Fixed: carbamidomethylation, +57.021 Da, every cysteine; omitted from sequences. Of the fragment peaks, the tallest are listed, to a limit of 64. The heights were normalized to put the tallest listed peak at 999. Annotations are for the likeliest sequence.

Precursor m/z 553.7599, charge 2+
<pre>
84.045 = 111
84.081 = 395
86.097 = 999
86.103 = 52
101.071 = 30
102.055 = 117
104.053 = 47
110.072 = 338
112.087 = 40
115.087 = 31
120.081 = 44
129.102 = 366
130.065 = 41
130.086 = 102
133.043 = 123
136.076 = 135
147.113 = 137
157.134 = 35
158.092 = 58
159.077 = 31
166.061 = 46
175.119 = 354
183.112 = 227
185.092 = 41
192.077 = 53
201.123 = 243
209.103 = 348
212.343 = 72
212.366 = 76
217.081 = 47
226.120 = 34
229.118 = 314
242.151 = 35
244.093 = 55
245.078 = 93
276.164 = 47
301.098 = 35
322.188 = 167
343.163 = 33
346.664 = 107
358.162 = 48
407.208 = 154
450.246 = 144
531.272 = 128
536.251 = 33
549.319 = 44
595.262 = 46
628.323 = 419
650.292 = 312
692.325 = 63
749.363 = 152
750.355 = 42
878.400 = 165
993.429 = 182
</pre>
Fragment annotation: 175.119 is y1 +R, 276.164 is y2 +T, 407.208 is y3 +M, 536.251 is y4 +E, 650.292 is y5 +N, 749.363 is y6 +V, 878.400 is y7 +E, 993.429 is y8 +D, 229.118 is b2 +ID, 358.162 is b3 +E, 158.092 is y1-NH3, 201.123 is a2, 217.081 is internal DE-CO, 244.093 is internal NE, 245.078 is internal DE, 343.163 is internal EVN, 84.045 is E-H2O immonium, 86.097 is L/I immonium, 102.055 is E immonium, 104.053 is M immonium, 112.087 is R-NH3 immonium
Top candidate: IDEVNEMTR
ID confidence: likely
Could also be: LDEVNEMTR [long shot]
I/L variants: identical fragment masses.
Neutral mass: 1105.505 Da

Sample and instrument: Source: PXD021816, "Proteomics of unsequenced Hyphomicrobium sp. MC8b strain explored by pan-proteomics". Sample species: Hyphomicrobium sp. MC8b. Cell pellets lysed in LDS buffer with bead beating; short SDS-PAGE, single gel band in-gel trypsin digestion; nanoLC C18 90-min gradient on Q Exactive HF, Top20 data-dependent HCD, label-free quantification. Sample conditions: strain: MC8b; material: cells; medium: mineral minimal medium; time: exponential phase; genome: PRJEB40967. The proteins had been digested by trypsin. Which instrument? Q Exactive HF.